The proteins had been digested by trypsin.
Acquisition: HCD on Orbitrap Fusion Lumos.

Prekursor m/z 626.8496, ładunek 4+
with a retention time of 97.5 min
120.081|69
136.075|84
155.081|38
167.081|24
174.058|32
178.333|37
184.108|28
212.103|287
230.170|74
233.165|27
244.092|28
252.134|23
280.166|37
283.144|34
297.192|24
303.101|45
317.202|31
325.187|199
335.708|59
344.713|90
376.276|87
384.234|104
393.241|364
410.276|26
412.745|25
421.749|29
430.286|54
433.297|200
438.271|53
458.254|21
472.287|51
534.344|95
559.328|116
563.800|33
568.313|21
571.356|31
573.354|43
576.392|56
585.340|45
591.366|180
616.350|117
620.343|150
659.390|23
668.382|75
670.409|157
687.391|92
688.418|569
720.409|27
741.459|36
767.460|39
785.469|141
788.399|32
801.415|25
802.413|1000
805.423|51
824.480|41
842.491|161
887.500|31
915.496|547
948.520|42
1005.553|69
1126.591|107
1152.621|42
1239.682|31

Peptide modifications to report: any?
Yes, this peptide has a TMT 6/10/11-plex tag on the N-terminus and a TMT 6/10/11-plex tag on K20.

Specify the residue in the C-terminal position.
Lysine [K].

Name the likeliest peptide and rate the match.
(tmt)-SLEGADLPNLLFYGPPGTGK(tmt)
Probability: 99%
Next best: -

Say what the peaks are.
120.081 imm. F, 136.075 imm. Y, 155.081 internal GP, 184.108 internal PN-28, 212.103 internal PN, 230.170 tag ion, 244.092 internal GAD, 252.134 internal GPP, 317.202 b1, 325.187 internal LPN, 335.708 y5-18^2+, 344.713 y5^2+, 376.276 y1, 384.234 y6-18^2+, 393.241 y6^2+, 412.745 y7-18^2+, 421.749 y7^2+, 430.286 b2, 433.297 y2, 438.271 internal LPNL, 534.344 y3, 559.328 b3, 573.354 y4-18, 585.340 internal PNLLF, 591.366 y4, 616.350 b4, 659.390 a5, 670.409 y5-18, 687.391 b5, 688.418 y5, 767.460 y6-18, 785.469 y6, 802.413 b6, 824.480 y7-18, 842.491 y7, 887.500 a7, 915.496 b7, 1005.553 y8, 1126.591 b9, 1152.621 y9, 1239.682 b10

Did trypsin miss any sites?
None present.

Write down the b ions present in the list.
b1, b2, b3, b4, b5, b6, b7, b9 and b10.

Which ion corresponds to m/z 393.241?
The ion y6^2+ gives the peak at m/z 393.241; it corresponds to the last 6 residues (PPGTGK), charge 2+.